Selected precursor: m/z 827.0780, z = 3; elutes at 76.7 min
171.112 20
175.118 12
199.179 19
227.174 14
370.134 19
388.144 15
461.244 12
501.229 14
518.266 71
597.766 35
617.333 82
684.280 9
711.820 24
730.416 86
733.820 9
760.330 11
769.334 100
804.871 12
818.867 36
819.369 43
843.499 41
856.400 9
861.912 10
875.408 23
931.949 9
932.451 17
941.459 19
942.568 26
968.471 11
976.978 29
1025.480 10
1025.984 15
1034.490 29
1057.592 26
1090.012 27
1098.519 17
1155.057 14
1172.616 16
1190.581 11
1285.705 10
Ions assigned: 175.118 [y1 +R]; 461.244 [y4 +GQT]; 518.266 [y5 +G]; 617.333 [y6 +V]; 730.416 [y7 +L]; 843.499 [y8 +I]; 942.568 [y9 +V]; 1057.592 [y10 +D]; 1172.616 [y11 +D]; 1285.705 [y12 +I]; 856.400 [y16++]; 941.459 [y18++ +GL]; 976.978 [y19++ +A]; 1034.490 [y20++ +D]; 1098.519 [y21++ +Q]; 1155.057 [y22++ +L]; 1190.581 [y23++ +A]; 171.112 [b2 +VA]; 932.451 [y18-H2O++]; 968.471 [y19-NH3++]; 1025.480 [y20-H2O++]; 1025.984 [y20-NH3++]; 1090.012 [y21-NH3++]; 199.179 [internal-IL-CO]; 227.174 [internal-IL]
Plausible peptides:
- VALQDAGLSVSDIDDVILVGGQTR and a calcium ion in place of two protons (+37.947 Da), position not fixed by the fragments (confidence 0.90)
Precursor neutral mass: 2478.212 Da

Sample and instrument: Protein digestion was performed with trypsin. Instrument = Orbitrap Fusion Lumos; fragmentation = HCD.